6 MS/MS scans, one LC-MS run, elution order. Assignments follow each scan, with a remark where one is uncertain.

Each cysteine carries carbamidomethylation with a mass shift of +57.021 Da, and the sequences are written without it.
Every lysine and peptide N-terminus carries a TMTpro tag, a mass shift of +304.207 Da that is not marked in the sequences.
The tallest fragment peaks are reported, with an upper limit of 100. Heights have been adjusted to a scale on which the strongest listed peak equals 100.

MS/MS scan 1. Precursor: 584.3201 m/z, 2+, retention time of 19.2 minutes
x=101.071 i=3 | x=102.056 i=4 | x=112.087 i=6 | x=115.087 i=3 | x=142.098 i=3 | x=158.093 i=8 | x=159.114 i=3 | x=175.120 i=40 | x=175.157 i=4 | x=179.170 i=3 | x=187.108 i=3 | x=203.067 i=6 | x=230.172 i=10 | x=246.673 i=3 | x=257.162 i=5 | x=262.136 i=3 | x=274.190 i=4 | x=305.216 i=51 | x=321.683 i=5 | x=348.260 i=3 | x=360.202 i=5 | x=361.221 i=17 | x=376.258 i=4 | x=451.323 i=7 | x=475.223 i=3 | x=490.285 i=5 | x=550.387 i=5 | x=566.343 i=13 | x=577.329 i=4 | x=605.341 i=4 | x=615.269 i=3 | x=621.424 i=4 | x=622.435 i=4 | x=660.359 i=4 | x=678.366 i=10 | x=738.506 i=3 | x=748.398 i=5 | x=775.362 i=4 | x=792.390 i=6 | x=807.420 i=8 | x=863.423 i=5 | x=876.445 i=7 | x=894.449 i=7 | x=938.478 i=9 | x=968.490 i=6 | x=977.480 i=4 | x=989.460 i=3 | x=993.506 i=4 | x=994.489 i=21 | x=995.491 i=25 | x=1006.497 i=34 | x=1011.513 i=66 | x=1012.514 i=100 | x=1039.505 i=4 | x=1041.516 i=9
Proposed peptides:
1. ANSTESVR, secure
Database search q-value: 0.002
Assignments:
305.22: whole tag
175.12: y1
361.22: y3
678.37: b4
807.42: b5
158.09: y1-NH3
876.45: b6-H2O
894.45: b6
792.39: y7
112.09: imm(R-NH3)
257.16: y2-NH3
490.29: b2
993.51: b7
577.33: b3
376.26: b1
775.36: y7-NH3
660.36: b4-H2O
102.06: imm(E)
274.19: y2
348.26: a1

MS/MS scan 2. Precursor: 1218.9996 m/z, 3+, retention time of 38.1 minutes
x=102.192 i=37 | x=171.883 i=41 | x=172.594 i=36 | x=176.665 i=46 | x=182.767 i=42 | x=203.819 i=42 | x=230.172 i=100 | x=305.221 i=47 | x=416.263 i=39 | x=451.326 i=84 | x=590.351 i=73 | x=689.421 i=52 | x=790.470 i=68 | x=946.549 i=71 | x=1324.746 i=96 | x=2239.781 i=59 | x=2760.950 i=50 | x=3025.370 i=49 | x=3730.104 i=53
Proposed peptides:
1. GVEVTVGHEQEEGGKWPYAGTAEAIK, uncertain
Assignments:
1324.75: y10
451.33: y1
590.35: b3
946.55: b7
790.47: b5
689.42: b4

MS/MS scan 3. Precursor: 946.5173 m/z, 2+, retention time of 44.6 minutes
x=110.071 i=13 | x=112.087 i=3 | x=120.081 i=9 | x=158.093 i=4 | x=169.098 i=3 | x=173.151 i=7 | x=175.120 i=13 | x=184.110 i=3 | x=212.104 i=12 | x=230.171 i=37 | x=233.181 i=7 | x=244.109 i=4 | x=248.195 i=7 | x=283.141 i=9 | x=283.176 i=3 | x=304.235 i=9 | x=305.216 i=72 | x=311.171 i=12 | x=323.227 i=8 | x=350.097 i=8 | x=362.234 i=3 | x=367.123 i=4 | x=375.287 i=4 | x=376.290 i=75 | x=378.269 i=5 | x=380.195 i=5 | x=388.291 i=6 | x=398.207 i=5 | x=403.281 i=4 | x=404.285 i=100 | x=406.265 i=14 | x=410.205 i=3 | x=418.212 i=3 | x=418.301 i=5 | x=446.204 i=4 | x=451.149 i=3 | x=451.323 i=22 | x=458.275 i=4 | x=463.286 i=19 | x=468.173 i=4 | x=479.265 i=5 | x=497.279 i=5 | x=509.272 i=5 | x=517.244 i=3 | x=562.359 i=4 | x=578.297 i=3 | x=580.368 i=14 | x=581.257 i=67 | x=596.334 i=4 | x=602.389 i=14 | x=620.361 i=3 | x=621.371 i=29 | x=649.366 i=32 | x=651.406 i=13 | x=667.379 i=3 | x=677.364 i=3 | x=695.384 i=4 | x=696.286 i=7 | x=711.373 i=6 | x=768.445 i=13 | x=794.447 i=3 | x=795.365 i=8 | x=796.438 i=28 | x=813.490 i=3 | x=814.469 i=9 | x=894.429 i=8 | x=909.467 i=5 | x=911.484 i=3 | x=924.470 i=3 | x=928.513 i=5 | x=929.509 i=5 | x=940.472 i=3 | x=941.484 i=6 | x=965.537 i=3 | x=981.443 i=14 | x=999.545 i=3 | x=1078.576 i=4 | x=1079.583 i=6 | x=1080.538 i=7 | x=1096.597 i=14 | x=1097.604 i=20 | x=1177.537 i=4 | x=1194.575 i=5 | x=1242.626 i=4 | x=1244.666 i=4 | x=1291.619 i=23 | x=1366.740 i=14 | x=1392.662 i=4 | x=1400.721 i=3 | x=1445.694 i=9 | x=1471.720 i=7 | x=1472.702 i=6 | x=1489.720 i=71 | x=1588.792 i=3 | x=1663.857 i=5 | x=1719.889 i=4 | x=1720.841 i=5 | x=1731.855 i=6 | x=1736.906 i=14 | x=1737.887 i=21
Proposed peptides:
1. TGWFPANYAEK, secure
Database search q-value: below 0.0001
Assignments:
305.22: whole tag
649.37: b3
621.37: a3
796.44: b4
451.32: y1
463.29: b2
1096.60: y7
406.27: b1
580.37: y2
651.41: y3
768.45: a4
120.08: imm(F)
283.14: internal PAN
814.47: y4
1079.58: y7-NH3
378.27: a1
929.51: y5 13C
928.51: y5
562.36: y2-H2O
446.20: internal PANY
1078.58: b7
999.55: y6
517.24: internal PANYA
911.48: y5-NH3

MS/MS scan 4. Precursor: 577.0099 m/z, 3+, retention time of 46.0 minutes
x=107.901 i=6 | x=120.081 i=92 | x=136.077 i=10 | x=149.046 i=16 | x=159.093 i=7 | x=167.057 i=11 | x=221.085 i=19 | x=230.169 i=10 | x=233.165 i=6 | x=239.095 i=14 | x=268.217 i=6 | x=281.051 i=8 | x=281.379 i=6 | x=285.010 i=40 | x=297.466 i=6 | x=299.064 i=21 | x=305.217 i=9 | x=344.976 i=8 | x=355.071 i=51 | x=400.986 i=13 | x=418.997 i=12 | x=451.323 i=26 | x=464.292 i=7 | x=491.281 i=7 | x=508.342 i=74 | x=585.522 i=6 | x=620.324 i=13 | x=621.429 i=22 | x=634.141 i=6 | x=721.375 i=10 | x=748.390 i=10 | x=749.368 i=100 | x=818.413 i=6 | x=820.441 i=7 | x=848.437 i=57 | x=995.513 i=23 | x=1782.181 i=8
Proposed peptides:
1. GEEEVFLIGK, secure
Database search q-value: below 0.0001
Assignments:
749.37: b4
120.08: imm(F)
508.34: y2
848.44: b5
451.32: y1
995.51: b6
621.43: y3
620.32: b3
721.38: a4
305.22: whole tag
820.44: a5
491.28: b2

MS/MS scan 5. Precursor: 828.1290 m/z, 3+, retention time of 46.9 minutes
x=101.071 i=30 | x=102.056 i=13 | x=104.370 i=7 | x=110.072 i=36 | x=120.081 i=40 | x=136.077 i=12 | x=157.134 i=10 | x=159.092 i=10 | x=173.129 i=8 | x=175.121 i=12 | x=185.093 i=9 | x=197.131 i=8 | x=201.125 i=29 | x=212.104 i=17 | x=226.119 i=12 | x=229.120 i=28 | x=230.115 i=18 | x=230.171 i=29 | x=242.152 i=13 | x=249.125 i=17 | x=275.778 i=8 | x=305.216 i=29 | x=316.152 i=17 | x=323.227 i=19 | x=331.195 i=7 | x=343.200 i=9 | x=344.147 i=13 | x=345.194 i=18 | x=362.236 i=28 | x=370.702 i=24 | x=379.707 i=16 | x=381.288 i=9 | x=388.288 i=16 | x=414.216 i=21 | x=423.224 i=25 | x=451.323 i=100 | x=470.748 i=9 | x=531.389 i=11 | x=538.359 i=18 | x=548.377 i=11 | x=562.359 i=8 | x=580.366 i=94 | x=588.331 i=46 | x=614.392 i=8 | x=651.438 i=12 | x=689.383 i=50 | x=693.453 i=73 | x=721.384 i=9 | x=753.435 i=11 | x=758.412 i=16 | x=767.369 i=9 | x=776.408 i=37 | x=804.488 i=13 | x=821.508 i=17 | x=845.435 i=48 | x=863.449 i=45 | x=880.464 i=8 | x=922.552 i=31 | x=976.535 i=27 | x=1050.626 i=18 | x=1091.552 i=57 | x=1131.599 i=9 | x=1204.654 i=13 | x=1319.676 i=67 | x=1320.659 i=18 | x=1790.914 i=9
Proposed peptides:
1. GPETSSLDLDIQTQLEK, secure
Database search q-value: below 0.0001
Assignments:
451.32: y1
580.37: y2
693.45: y3
1319.68: b10
1091.55: b8
689.38: b4
845.44: b6-H2O
588.33: b3
863.45: b6
776.41: b5
922.55: y5
101.07: imm(Q)
305.22: whole tag
201.13: internal SL
362.24: b1
229.12: internal LD
976.54: b7
230.12: internal QT
1050.63: y6
212.10: internal QT-H2O
316.15: internal SLD
821.51: y4
758.41: b5-H2O
344.15: internal DLD
242.15: internal IQ
804.49: y4-NH3
102.06: imm(E)
1204.65: b9
343.20: internal IQT
562.36: y2-H2O
173.13: internal SL-CO

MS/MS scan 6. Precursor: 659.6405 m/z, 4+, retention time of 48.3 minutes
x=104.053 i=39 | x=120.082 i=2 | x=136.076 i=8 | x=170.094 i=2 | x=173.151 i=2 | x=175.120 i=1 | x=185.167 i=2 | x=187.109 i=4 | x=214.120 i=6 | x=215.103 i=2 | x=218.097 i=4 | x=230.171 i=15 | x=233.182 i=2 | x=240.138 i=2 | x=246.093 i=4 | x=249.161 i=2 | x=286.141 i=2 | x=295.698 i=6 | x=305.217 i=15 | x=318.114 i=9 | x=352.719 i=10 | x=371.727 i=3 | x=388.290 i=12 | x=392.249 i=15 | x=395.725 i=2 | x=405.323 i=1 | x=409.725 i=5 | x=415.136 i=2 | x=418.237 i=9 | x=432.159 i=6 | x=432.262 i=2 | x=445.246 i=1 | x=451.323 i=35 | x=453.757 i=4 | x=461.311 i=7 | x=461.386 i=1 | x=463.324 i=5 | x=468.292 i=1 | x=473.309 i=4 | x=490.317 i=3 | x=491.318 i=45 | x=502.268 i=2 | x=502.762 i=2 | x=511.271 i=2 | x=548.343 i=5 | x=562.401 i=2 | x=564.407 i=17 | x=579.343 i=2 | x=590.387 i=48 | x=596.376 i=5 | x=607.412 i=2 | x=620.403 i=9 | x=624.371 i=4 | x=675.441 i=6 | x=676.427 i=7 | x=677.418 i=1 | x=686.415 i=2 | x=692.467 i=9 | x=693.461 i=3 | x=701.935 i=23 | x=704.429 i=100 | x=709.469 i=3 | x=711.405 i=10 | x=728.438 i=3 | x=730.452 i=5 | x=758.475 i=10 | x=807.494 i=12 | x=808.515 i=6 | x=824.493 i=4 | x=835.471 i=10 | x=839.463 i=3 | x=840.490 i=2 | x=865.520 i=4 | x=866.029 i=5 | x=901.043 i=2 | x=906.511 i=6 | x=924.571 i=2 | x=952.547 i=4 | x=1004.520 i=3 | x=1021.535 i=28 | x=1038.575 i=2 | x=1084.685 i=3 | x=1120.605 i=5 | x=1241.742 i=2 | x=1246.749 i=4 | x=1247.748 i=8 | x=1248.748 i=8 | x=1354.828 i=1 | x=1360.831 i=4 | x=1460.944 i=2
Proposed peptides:
1. SVVNMADVIYKDQLK, secure
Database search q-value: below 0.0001
Assignments:
704.43: b4
590.39: b3
491.32: b2
104.05: imm(M)
451.32: y1
1021.54: b7
701.94: y6^2+
564.41: y2
392.25: b1
305.22: whole tag
807.49: y4
758.48: y7^2+
835.47: b5
711.41: internal YKD
620.40: y5^2+
318.11: internal MAD
692.47: y3
136.08: imm(Y)
675.44: y3-NH3
214.12: internal VN
432.16: internal NMAD
906.51: b6
596.38: internal YK
1120.61: b8
548.34: internal KD
463.32: a2
866.03: y9^2+ 13C
246.09: internal NM
824.49: internal IYKD
218.10: internal NM-CO
473.31: b2-H2O
865.52: y9^2+
187.11: internal DV-CO
839.46: internal YKDQ
686.42: b4-H2O
901.04: y10^2+
215.10: internal DV
286.14: internal ADV
468.29: y6^3+

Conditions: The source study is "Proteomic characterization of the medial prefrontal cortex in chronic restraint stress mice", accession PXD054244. Organism: Mus musculus. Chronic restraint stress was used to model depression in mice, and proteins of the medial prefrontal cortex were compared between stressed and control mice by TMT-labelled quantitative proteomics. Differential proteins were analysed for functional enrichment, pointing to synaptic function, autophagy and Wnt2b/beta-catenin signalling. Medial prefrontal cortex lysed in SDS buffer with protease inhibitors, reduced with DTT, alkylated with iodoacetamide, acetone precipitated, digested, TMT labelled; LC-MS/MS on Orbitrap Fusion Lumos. Recorded for this sample: material: medial prefrontal cortex. Cleaved with trypsin. Acquisition was done on Orbitrap Fusion Lumos.